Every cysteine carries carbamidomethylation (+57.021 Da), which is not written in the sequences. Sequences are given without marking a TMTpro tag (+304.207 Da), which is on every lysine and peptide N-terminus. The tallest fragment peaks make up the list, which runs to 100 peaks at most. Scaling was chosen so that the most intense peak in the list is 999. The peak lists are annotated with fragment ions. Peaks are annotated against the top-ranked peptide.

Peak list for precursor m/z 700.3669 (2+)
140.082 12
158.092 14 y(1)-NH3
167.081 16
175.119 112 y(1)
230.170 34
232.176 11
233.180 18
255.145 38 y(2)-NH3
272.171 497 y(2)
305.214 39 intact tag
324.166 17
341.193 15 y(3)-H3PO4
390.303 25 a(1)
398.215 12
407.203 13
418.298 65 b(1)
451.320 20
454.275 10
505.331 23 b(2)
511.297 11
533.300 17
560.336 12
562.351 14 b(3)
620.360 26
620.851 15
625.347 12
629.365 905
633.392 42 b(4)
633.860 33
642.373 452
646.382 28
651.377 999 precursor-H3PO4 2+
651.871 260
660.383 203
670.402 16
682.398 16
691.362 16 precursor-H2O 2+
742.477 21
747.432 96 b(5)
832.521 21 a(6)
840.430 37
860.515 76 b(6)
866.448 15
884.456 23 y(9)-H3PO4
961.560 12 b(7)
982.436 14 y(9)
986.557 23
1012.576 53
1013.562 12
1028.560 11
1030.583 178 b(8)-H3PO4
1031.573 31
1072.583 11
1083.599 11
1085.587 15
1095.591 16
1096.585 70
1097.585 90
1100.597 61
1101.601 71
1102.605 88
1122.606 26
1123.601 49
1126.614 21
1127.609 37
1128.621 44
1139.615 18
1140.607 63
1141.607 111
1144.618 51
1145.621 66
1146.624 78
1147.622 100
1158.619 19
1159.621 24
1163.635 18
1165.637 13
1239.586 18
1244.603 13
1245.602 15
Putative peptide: LSGANLTS(+79.97)PR - high
Formula: C50[13C]7H100N15[15N]2O21P | Calculated mass: 1398.7193 Da | Intensity explained: 39% | Backbone bonds with an ion: 9 of 9 | Protein match: Serine/arginine repetitive matrix protein 2 (SRRM2, Q9UQ35) | Location: 2375-2384 | Organism: Homo sapiens | Peptide ends: one end was not made by the enzyme | Order not fixed by the main ion series: none

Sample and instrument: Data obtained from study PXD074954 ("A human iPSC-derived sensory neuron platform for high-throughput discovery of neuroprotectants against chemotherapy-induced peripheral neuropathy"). Source organism: Homo sapiens. Sample conditions: run type: fraction series; extract: Fe-NTA phosphopeptide enrichment; fraction: 22. Digestion: trypsin. Measured on Orbitrap Ascend (HCD).